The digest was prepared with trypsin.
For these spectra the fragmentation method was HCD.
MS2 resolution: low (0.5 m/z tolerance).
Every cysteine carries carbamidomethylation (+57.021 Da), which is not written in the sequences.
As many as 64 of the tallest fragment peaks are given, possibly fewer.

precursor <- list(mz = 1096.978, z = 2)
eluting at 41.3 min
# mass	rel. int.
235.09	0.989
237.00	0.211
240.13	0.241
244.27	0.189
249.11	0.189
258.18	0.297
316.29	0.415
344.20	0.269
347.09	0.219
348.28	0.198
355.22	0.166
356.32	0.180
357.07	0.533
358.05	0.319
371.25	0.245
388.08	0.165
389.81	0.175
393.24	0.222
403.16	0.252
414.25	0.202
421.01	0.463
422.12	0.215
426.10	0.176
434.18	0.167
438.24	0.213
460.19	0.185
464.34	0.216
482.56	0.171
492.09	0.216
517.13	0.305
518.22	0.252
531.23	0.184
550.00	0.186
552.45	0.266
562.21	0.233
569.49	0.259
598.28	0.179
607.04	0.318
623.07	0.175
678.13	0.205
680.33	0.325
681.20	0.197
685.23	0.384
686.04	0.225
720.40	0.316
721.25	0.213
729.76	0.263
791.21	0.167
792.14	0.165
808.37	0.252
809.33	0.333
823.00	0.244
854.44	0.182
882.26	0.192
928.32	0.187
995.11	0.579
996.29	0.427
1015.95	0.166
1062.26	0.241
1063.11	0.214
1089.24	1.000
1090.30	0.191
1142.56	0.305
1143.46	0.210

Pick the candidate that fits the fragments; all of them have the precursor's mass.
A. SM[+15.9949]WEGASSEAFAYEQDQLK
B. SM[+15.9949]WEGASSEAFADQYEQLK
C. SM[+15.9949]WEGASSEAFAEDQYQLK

B, sequence SM[+15.9949]WEGASSEAFADQYEQLK.

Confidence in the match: 99%
Interpreted peaks: 388.08 [y3], 517.13 [y4], 680.33 [y5], 808.37 [y6], 235.09 [b2], 421.01 [b3], 550.00 [b4], 607.04 [b5], 678.13 [b6], 791.21 [y6-NH3], 403.16 [b3-H2O], 393.24 [a3]